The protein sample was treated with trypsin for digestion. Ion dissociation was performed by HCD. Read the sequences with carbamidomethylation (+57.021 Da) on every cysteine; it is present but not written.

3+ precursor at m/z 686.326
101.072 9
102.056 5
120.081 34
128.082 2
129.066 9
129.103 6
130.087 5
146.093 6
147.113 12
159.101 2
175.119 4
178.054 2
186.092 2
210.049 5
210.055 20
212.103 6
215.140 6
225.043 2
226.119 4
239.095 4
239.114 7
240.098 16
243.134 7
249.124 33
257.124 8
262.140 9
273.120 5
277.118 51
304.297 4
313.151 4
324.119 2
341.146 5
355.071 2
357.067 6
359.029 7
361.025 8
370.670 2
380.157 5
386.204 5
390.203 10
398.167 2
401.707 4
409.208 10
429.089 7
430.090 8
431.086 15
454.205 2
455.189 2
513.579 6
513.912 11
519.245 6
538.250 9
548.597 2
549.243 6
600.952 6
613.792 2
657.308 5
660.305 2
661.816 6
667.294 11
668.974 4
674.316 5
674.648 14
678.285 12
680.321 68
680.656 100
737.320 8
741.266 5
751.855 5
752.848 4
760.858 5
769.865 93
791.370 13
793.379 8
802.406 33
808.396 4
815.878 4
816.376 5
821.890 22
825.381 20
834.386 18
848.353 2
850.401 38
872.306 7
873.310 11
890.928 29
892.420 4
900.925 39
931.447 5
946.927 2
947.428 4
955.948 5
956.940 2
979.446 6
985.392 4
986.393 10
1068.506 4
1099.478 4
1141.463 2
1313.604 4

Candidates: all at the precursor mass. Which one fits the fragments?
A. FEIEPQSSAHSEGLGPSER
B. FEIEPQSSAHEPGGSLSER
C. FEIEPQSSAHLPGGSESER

Candidate B, FEIEPQSSAHEPGGSLSER. Matching b and y ions: 12 for A, 14 for B and 12 for C.

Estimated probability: 99%
Ion assignments: 175.119 = y1 | 802.406 = y8 | 401.707 = y8++ | 931.447 = y9 | 1068.506 = y10 | 613.792 = y12++ | 1313.604 = y13 | 657.308 = y13++ | 769.865 = y15++ | 834.386 = y16++ | 890.928 = y17++ | 277.118 = b2 | 390.203 = b3 | 519.245 = b4 | 760.858 = y15-H2O++ | 946.927 = y18-NH3++ | 825.381 = b16-NH3++ | 249.124 = a2 | 680.321 = p-H2O+++ | 680.656 = p-NH3+++ | 212.103 = internal PGG | 215.140 = internal EI-CO | 226.119 = internal PQ | 243.134 = internal EI | 313.151 = internal PQS | 341.146 = internal EPGG | 101.072 = immonium Q | 102.056 = immonium E | 120.081 = immonium F | 947.428 = y18-NH3++ isotope